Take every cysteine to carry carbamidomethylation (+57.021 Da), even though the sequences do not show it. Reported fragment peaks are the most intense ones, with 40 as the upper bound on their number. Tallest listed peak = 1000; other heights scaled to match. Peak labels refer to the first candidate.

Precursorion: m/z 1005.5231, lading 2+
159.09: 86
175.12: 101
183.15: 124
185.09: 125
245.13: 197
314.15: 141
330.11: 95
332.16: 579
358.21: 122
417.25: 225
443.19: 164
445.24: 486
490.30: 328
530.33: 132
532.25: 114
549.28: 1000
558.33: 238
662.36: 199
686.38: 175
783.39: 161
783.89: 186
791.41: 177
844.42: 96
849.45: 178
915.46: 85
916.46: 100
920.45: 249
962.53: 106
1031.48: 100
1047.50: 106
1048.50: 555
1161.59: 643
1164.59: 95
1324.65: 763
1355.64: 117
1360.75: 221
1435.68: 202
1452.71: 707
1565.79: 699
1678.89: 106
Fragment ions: 175.12 [y1], 549.28 [y4], 662.36 [y5], 791.41 [y6], 920.45 [y7], 1048.50 [y8], 1161.59 [y9], 1324.65 [y10], 1452.71 [y11], 1565.79 [y12], 783.39 [y12^2], 1678.89 [y13], 185.09 [b2], 332.16 [b3], 445.24 [b4], 558.33 [b5], 686.38 [b6], 849.45 [b7], 962.53 [b8], 532.25 [y4-NH3], 1031.48 [y8-NH3], 1435.68 [y11-NH3], 314.15 [b3-H2O], 417.25 [a4], 530.33 [a5], 245.13 [internal PF], 358.21 [internal PFL], 783.89 [y12^2 iso1]
Putative IDs:
1. SPFLLQYIQEEIPNYR | 99%
Modifications: none | Chemical formula: C94H140N22O27 | Calculated monoisotopic mass: 2009.0258 Da | Intensity explained: 84% | Bonds covered: 12 of 15 | Protein's organism: Homo sapiens | Neutral mass: 2009.032 Da | Order taken from the database: S1-P2, P13-Y15

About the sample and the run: The analysed material came from Homo sapiens. Recorded for this sample: run type: fraction series; strain: Hep3B; material: cells; health: hepatocellular carcinoma; method: Q Exactive, data-dependent LC-MS/MS; fraction: fraction 14. Fragmented using HCD.